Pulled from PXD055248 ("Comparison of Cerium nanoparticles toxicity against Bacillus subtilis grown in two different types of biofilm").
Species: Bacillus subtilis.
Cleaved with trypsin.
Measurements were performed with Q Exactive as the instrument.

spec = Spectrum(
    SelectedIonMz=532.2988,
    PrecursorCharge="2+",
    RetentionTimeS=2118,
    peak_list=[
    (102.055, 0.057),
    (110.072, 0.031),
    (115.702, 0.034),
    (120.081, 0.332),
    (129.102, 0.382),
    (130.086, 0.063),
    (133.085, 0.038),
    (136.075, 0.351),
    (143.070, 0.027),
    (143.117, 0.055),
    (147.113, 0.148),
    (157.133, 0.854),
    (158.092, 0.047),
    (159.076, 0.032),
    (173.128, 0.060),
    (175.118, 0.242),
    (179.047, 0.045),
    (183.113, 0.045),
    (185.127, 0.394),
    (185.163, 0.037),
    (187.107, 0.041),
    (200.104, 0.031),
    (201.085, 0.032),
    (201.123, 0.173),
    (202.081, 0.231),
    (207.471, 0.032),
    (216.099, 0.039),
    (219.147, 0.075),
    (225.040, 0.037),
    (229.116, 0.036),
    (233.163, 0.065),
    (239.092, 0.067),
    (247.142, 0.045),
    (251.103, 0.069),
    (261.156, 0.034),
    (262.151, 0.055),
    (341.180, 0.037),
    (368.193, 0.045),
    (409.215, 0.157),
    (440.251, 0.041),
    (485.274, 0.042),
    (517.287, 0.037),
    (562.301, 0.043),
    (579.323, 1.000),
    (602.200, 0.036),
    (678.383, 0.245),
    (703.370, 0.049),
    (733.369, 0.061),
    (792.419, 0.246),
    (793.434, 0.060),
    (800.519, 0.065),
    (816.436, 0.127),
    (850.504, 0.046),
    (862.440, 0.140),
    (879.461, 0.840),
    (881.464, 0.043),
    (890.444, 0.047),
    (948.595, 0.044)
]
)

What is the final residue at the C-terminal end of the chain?
The residue is arginine (R).

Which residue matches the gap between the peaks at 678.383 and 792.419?
Between the peaks lies a gap of 114.036, matching asparagine (N), for which the residue mass is 114.043.

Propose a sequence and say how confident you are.
ALSNVGLFSR
Probability: 0.99

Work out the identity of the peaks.
y1 at 175.118 | y2 at 262.151 | y3 at 409.215 | y5 at 579.323 | y6 at 678.383 | y7 at 792.419 | y8 at 879.461 | b2 at 185.127 | b5 at 485.274 | y1-17 at 158.092 | y5-17 at 562.301 | y8-17 at 862.440 | b4-18 at 368.193 | a2 at 157.133 | LS-28 internal at 173.128 | LS-18 internal at 183.113 | LS internal at 201.123 | SN internal at 202.081 | LF-28 internal at 233.163 | LF internal at 261.156 | immonium F at 120.081

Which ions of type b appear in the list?
b2 and b5.